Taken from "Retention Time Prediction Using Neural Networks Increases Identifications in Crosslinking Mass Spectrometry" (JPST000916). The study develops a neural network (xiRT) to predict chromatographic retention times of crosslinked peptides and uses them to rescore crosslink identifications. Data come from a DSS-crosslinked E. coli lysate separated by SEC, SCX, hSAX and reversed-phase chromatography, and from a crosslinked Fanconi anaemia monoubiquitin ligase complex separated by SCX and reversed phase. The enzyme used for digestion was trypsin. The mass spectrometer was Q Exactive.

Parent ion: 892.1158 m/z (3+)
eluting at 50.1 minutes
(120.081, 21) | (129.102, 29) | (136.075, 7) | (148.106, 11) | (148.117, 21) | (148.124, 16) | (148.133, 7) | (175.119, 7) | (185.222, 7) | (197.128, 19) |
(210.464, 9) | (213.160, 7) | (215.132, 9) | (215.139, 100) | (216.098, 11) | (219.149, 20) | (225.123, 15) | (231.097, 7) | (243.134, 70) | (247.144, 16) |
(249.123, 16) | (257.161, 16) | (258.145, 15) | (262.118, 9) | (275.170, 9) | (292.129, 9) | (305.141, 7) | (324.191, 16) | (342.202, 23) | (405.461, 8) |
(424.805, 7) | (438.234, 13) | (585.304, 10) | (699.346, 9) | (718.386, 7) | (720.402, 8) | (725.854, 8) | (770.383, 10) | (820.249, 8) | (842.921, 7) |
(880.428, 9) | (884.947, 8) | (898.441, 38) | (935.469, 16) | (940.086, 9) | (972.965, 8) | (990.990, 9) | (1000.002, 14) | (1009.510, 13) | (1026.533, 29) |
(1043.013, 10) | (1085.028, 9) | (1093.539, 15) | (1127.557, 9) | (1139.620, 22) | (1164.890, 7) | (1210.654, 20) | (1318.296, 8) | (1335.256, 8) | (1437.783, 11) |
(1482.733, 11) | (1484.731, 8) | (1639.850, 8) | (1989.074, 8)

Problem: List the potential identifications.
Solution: EIVFTSGATESDNLAIKGAANFYQK
Est. probability: 0.99
Alternatives: none found

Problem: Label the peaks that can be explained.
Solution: 120.08 is F immonium | 129.10 is y(1)-H2O | 136.08 is Y immonium | 213.16 is internal IV | 215.14 is a(2) | 216.10 is internal SGA | 219.15 is internal VF-CO | 225.12 is b(2)-H2O | 231.10 is internal TE | 243.13 is b(2) | 247.14 is internal VF | 249.12 is internal FT | 257.16 is y(2)-H2O | 258.15 is y(2)-NH3 | 262.12 is internal NF | 275.17 is y(2) | 292.13 is internal YQ | 324.19 is b(3)-H2O | 342.20 is b(3) | 438.23 is y(3) | 585.30 is y(4) | 699.35 is y(5) | 770.38 is y(6) | 884.95 is y(16) 2+ | 898.44 is y(8) | 935.47 is y(17) 2+ | 990.99 is y(19)-NH3 2+ | 1009.51 is y(9)-NH3 | 1026.53 is y(9) | 1043.01 is y(20) 2+ | 1085.03 is y(21)-NH3 2+ | 1093.54 is y(21) 2+ | 1139.62 is y(10) | 1210.65 is y(11) | 1437.78 is y(13) | 1639.85 is y(15)

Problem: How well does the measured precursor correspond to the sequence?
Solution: The calculated m/z comes out at 892.1168, for an error of -1.1 ppm.

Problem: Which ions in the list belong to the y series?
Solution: y2, y3, y4, y5, y6, y8, y9, y10, y11, y13, y15, y16, y17, y20 and y21.